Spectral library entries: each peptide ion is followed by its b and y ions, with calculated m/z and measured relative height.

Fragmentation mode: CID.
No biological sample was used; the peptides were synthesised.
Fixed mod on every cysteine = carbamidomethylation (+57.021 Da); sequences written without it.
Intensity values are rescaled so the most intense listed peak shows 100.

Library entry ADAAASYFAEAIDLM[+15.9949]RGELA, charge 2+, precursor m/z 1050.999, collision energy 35
949.933 <100.00%> b18++; 1006.475 <71.00%> b19++;
920.451 <43.99%> y8; 997.426 <29.00%> b10;
1181.547 <22.00%> b12; 1033.535 <18.99%> y9;
1104.572 <18.99%> y10; 1233.614 <14.00%> y11;
856.901 <12.00%> b16++; 885.412 <12.00%> b17++;
1304.651 <12.00%> y12; 545.304 <11.00%> y5;
805.424 <11.00%> y7; 692.340 <10.00%> y6;
1068.463 <10.00%> b11; 1451.720 <10.00%> y13;
1015.480 <7.00%> y19++; 868.384 <6.00%> b9;
1556.694 <6.00%> b15; 1296.574 <5.00%> b13;
1614.783 <5.00%> y14; 650.278 <4.00%> b7;
797.346 <4.00%> b8; 922.448 <4.00%> y17++;
1409.658 <4.00%> b14; 1712.795 <4.00%> b16;
1701.815 <3.00%> y15; 807.895 <2.00%> y14++;
400.183 <1.00%> b5; 726.364 <1.00%> y13++;
851.411 <1.00%> y15++

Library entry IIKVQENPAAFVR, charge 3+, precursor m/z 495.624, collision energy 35
629.849 <100.00%> y11++; 330.695 <46.00%> y6++;
660.383 <32.01%> y6; 413.245 <23.00%> b7++;
421.256 <16.00%> y3; 227.175 <12.00%> b2;
686.391 <12.00%> y12++; 825.483 <11.00%> b7;
461.771 <10.00%> b8++; 492.293 <10.00%> y4;
563.330 <9.00%> y5; 387.716 <7.00%> y7++;
532.809 <7.00%> b10++; 582.397 <6.00%> b5;
565.801 <5.00%> y10++; 175.119 <4.00%> y1;
452.238 <4.00%> y8++; 711.440 <4.00%> b6;
274.187 <3.00%> y2; 356.224 <3.00%> b6++;
211.132 <2.00%> y3++; 355.270 <2.00%> b3;
454.339 <2.00%> b4; 516.267 <2.00%> y9++;
606.343 <2.00%> b11++; 655.877 <2.00%> b12++;
774.426 <1.00%> y7

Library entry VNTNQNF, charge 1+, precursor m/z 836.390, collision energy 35
671.311 <100.00%> b6; 557.268 <87.01%> b5;
623.278 <52.00%> y5; 522.231 <28.00%> y4;
408.188 <20.00%> y3; 429.209 <11.00%> b4;
737.321 <9.00%> y6; 315.166 <2.00%> b3;
280.129 <1.00%> y2

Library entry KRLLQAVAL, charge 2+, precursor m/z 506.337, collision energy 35
440.790 <100.00%> b8++; 405.271 <91.02%> b7++;
809.536 <43.99%> b7; 710.467 <23.00%> b6;
639.430 <21.00%> b5; 203.139 <20.00%> y2;
355.737 <20.00%> b6++; 880.573 <6.00%> b8;
320.219 <5.00%> b5++; 285.203 <4.00%> b2;
511.371 <4.00%> b4; 883.572 <3.00%> y8;
302.207 <2.00%> y3; 373.245 <2.00%> y4;
398.287 <2.00%> b3

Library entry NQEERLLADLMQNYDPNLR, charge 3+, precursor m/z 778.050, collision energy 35
499.299 <100.00%> y4; 917.425 <79.00%> b15++;
859.912 <77.00%> b14++; 614.326 <49.00%> y5;
721.359 <43.99%> b12++; 891.432 <39.99%> y7;
1019.490 <37.99%> y8; 657.295 <33.01%> b5;
591.809 <26.00%> b10++; 1079.515 <22.00%> b18++;
535.267 <20.00%> b9++; 770.379 <18.01%> b6;
883.463 <18.01%> b7; 1069.527 <16.00%> b9;
954.500 <15.00%> b8; 1182.611 <15.00%> b10;
1045.520 <14.00%> y17++; 501.194 <13.00%> b4;
725.343 <13.00%> y12++; 1313.652 <12.00%> b11;
1150.531 <11.00%> y9; 510.249 <9.00%> y8++;
575.769 <7.00%> y9++; 689.825 <6.00%> y11++;
632.311 <5.00%> y10++; 477.754 <4.00%> b8++;
916.478 <4.00%> y15++; 965.952 <4.00%> b16++;
1022.973 <4.00%> b17++; 243.109 <3.00%> b2;
442.235 <3.00%> b7++; 1109.550 <3.00%> y18++;
288.203 <2.00%> y2; 372.151 <2.00%> b3;
385.693 <2.00%> b6++; 389.198 <2.00%> y6++;
446.220 <2.00%> y7++; 838.427 <2.00%> y14++;
1263.615 <2.00%> y10; 1378.642 <2.00%> y11;
1441.710 <2.00%> b12; 402.246 <1.00%> y3

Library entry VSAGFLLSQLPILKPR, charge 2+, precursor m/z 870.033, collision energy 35
723.488 <100.00%> y6; 1051.662 <91.99%> y9;
1164.746 <52.98%> y10; 836.572 <41.99%> y7;
776.982 <34.01%> y14++; 964.630 <27.00%> y8;
1016.578 <22.00%> b10; 1277.830 <21.00%> y11;
400.267 <14.00%> y3; 741.464 <14.00%> y13++;
820.498 <12.00%> y15++; 513.351 <10.00%> y4;
272.172 <9.00%> y2; 639.419 <8.00%> y11++;
903.493 <8.00%> b9; 688.403 <7.00%> b7;
712.953 <7.00%> y12++; 1339.798 <7.00%> b13;
575.319 <6.00%> b6; 1226.714 <5.00%> b12;
462.235 <3.00%> b5; 626.435 <3.00%> y5;
1467.893 <3.00%> b14; 526.335 <2.00%> y9++;
582.877 <2.00%> y10++; 775.435 <2.00%> b8;
1113.630 <2.00%> b11; 1424.899 <2.00%> y12;
1481.920 <2.00%> y13; 734.450 <1.00%> b14++;
1564.946 <1.00%> b15

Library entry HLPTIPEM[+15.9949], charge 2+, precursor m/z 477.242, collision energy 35
392.149 <100.00%> y3; 562.335 <93.99%> b5;
788.430 <8.00%> b7; 166.053 <4.00%> y1;
449.251 <2.00%> b4; 659.388 <2.00%> b6;
295.096 <1.00%> y2; 394.719 <1.00%> b7++

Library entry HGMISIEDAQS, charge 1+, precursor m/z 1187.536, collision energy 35
1082.494 <100.00%> b10; 883.398 <60.99%> b8;
954.435 <43.99%> b9; 768.371 <18.99%> b7;
639.328 <11.00%> b6; 439.212 <7.00%> b4;
526.244 <4.00%> b5; 862.415 <3.00%> y8;
1050.477 <3.00%> y10; 993.456 <2.00%> y9;
749.331 <1.00%> y7

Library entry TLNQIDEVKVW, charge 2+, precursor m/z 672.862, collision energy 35
1140.626 <100.00%> b10; 432.261 <64.99%> y3;
775.398 <60.99%> y6; 570.325 <46.00%> b5;
913.463 <46.00%> b8; 565.796 <40.99%> y9++;
1041.557 <37.99%> b9; 304.166 <31.01%> y2;
1130.584 <27.00%> y9; 888.483 <24.00%> y7;
205.097 <15.00%> y1; 531.329 <15.00%> y4;
660.372 <12.00%> y5; 457.241 <9.00%> b4;
814.394 <8.00%> b7; 1016.541 <8.00%> y8;
521.282 <5.00%> b9++; 622.338 <5.00%> y10++;
685.352 <5.00%> b6; 215.139 <3.00%> b2;
329.182 <3.00%> b3; 508.774 <2.00%> y8++

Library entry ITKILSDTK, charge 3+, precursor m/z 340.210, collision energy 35
453.269 <100.00%> y8++; 386.234 <36.01%> b7++;
248.160 <33.01%> y2; 402.745 <17.00%> y7++;
450.219 <8.00%> y4; 215.139 <7.00%> b2;
676.388 <4.00%> y6; 285.205 <3.00%> b5++;
328.721 <3.00%> b6++; 456.318 <2.00%> b4;
563.304 <2.00%> y5; 225.613 <1.00%> y4++;
282.155 <1.00%> y5++; 363.187 <1.00%> y3

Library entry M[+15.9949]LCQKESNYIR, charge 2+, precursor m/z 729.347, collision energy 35
781.384 <100.00%> y6; 599.288 <90.92%> y9++;
652.341 <72.71%> y5; 909.479 <54.54%> y7;
1037.537 <45.46%> y8; 1197.568 <27.27%> y9;
421.157 <18.18%> b3; 565.309 <18.18%> y4;
806.354 <18.18%> b6; 451.266 <9.09%> y3;
549.216 <9.09%> b4; 655.830 <9.09%> y10++;
1283.576 <9.09%> b10

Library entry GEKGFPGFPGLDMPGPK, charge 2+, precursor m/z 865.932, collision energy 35
1212.608 <100.00%> y12; 911.466 <37.01%> y9;
519.256 <31.01%> b5; 1202.584 <21.00%> b12;
820.399 <20.00%> b8; 529.280 <18.01%> y5;
837.421 <17.00%> y16++; 772.900 <12.00%> y15++;
1416.698 <11.00%> y14; 744.353 <7.00%> b15++;
398.240 <6.00%> y4; 606.808 <6.00%> y12++;
792.879 <6.00%> b16++; 1115.555 <6.00%> y11;
616.309 <5.00%> b6; 1058.534 <5.00%> y10;
1333.625 <5.00%> b13; 315.166 <4.00%> b3;
667.316 <4.00%> b13++; 814.413 <4.00%> y8;
1359.677 <4.00%> y13; 372.188 <3.00%> b4;
456.236 <3.00%> y9++; 644.307 <3.00%> y6;
673.330 <3.00%> b7; 1487.699 <3.00%> b15;
487.740 <2.00%> b10++; 558.281 <2.00%> y11++;
680.342 <2.00%> y13++; 715.842 <2.00%> b14++;
1087.557 <2.00%> b11; 301.187 <1.00%> y3;
410.703 <1.00%> b8++; 757.391 <1.00%> y7;
917.452 <1.00%> b9; 974.473 <1.00%> b10;
1430.677 <1.00%> b14

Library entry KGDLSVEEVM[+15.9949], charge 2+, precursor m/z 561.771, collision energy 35
957.489 <100.00%> b9; 858.420 <36.01%> b8;
600.335 <26.00%> b6; 729.378 <20.00%> b7;
523.207 <18.01%> y4; 265.122 <16.00%> y2;
166.053 <15.00%> y1; 394.164 <11.00%> y3;
251.137 <9.00%> b5++; 414.235 <9.00%> b4;
709.307 <9.00%> y6; 501.267 <6.00%> b5;
479.248 <5.00%> b9++; 622.275 <5.00%> y5;
301.151 <2.00%> b3; 822.391 <2.00%> y7;
365.193 <1.00%> b7++